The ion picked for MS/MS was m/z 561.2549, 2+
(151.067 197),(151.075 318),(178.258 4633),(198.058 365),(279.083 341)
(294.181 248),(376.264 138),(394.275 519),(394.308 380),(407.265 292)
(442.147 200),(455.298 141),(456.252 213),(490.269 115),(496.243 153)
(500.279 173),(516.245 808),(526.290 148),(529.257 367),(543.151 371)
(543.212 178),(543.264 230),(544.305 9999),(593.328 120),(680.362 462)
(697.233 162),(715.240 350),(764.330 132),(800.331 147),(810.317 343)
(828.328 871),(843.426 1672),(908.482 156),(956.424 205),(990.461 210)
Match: MM[Oxidation]YSGELKF, medium; else M[Oxidation]MYSGELKF, very low
Labelled peaks under the best match: b2+ = 279.083, y2+ = 294.181, y3+ = 407.265, b3+ = 442.147, parent-CH4SO++ = 529.257, y5+ = 593.328, y6+ = 680.362, b6-H2O+ = 697.233, b6+ = 715.240, b7-CH4SO+ = 764.330, a7+ = 800.331, b7-H2O+ = 810.317, b7+ = 828.328, y7+ = 843.426, b8+ = 956.424, y8+ = 990.461

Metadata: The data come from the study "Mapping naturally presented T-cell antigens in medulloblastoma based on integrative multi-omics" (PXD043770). Origin (species): Homo sapiens. Conditions of this sample: material: brain tumor tissue; clinical group: medulloblastoma; extract: HLA class I immunoprecipitation (W6/32). Protease: none. The spectra come from Orbitrap Fusion Lumos, and fragmentation was by CID.